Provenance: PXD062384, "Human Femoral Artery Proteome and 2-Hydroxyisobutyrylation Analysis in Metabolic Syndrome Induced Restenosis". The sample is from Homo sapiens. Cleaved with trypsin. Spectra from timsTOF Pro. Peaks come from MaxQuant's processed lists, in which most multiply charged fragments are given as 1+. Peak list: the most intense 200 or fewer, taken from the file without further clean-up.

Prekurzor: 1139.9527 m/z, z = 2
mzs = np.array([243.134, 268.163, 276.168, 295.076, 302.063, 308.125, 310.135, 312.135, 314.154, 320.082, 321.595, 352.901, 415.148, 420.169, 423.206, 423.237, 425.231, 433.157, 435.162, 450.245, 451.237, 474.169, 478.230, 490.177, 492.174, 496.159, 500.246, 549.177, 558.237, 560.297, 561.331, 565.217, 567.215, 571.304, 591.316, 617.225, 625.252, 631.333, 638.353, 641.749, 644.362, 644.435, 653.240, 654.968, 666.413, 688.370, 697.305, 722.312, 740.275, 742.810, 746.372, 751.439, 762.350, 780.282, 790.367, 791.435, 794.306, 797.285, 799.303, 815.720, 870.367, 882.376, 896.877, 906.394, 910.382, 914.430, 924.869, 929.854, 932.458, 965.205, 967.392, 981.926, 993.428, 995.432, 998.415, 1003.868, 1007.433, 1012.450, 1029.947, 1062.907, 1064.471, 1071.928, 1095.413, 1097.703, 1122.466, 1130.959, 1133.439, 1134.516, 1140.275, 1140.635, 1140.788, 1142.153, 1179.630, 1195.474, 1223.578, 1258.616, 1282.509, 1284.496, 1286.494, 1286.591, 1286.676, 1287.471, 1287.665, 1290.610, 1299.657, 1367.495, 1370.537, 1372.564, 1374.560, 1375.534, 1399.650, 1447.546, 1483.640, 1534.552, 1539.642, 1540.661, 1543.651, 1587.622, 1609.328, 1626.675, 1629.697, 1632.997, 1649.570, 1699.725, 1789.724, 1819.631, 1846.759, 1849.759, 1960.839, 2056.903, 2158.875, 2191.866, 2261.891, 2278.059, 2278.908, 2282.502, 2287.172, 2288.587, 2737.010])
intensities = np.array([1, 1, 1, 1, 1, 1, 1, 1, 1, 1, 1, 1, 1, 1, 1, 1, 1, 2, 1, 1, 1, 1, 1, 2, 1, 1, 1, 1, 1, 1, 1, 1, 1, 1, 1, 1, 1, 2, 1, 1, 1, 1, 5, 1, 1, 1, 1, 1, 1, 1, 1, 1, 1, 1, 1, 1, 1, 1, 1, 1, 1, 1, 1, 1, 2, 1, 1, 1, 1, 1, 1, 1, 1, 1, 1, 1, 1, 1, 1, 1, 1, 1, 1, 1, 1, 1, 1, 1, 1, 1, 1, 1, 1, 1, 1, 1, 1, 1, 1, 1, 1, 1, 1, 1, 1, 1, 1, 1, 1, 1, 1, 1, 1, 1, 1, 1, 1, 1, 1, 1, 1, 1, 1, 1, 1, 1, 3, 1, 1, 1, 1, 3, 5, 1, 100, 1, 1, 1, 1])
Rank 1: C[Cysteinyl]PIGYSGLSC[Carbamidomethyl]ESC[Carbamidomethyl]DAHFTR
Estimated probability: 40%
Precursor neutral mass: 2277.891 Da
Assigned peaks:
276.168	y2
423.237	y3
560.297	y4
631.333	y5
746.372	y6
906.394	y7
993.428	y8
1122.466	y9
1282.509	y10
641.749	y10^2
1539.642	y13
1626.675	y14
1789.724	y15
1846.759	y16
2056.903	y18
433.157	b3
490.177	b4
653.240	b5
740.275	b6
797.285	b7
910.382	b8
1286.494	b11
302.063	b2-18
415.148	b3-18
625.252	a5
1130.959	precursor-18^2
2278.908	precursor